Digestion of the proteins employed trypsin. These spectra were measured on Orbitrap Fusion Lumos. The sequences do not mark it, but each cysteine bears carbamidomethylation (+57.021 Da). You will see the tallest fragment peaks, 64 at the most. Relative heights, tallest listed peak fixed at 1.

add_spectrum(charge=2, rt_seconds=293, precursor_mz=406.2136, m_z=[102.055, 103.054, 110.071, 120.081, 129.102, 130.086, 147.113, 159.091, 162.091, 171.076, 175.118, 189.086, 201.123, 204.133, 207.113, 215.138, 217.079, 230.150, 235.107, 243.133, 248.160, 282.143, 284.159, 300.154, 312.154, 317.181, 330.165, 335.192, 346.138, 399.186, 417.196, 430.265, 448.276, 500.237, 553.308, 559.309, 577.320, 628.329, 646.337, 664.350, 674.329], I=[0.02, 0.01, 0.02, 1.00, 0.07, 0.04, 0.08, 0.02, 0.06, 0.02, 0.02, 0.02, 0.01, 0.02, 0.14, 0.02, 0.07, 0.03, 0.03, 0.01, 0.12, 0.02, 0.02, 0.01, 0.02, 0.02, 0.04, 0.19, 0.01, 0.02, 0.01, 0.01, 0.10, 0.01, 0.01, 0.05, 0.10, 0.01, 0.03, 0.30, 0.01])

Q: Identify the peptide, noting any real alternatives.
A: FSELSTK
Assignment confidence: confident

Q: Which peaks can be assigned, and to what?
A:
- immonium E, 102.055
- immonium F, 120.081
- y1-H2O, 129.102
- y1-NH3, 130.086
- y1, 147.113
- int(ST-H2O), 171.076
- int(ST), 189.086
- int(LS), 201.123
- a2, 207.113
- int(EL-CO), 215.138
- int(SE), 217.079
- y2-H2O, 230.150
- b2, 235.107
- int(EL), 243.133
- y2, 248.160
- int(SEL-H2O), 312.154
- y3-H2O, 317.181
- int(SEL), 330.165
- y3, 335.192
- b3-H2O, 346.138
- int(SELS), 417.196
- y4-H2O, 430.265
- y4, 448.276
- y5-H2O, 559.309
- y5, 577.320
- y6-H2O, 646.337
- y6, 664.350

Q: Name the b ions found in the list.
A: b2.

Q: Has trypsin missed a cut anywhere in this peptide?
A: None present.